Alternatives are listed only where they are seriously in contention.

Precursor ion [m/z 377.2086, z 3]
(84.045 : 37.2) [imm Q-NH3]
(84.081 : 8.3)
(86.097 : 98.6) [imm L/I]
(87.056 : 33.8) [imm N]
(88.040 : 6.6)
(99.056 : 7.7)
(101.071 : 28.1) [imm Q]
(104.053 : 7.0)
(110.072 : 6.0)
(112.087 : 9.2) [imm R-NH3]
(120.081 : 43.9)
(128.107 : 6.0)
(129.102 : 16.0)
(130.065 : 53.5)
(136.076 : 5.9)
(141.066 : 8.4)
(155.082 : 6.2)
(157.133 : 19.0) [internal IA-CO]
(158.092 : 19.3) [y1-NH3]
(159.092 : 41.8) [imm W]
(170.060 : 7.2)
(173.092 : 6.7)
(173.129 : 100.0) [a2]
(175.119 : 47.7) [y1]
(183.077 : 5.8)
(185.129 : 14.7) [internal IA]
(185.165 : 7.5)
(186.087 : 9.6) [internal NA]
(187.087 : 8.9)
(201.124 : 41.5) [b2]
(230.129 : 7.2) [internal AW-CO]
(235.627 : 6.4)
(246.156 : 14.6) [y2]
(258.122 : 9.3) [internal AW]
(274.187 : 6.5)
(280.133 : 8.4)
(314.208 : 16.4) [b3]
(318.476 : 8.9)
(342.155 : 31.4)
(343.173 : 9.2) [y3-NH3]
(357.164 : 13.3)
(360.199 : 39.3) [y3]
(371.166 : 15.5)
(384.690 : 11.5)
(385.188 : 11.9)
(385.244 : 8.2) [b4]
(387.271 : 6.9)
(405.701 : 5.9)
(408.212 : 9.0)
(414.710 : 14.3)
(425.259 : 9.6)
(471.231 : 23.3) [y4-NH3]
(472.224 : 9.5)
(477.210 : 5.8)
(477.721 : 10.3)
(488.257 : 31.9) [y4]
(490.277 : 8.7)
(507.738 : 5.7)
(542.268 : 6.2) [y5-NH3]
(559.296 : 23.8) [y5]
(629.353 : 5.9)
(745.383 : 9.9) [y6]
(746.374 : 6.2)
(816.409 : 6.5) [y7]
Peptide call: TVIAWAQNAR
Assignment confidence: high
Theoretical neutral mass: 1128.6040 Da
Error: -0.0 ppm
Bond coverage: 8 of 9
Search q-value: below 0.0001
Species: Paracoccus denitrificans

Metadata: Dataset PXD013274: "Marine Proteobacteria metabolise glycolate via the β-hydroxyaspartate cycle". Organism of origin: Paracoccus denitrificans PD1222. Experimental condition: strain: PD1222; material: cells; time: mid-exponential phase; extract: SDS lysate, tryptic peptides (SP3). Cleaved with trypsin. The instrument used was Q Exactive.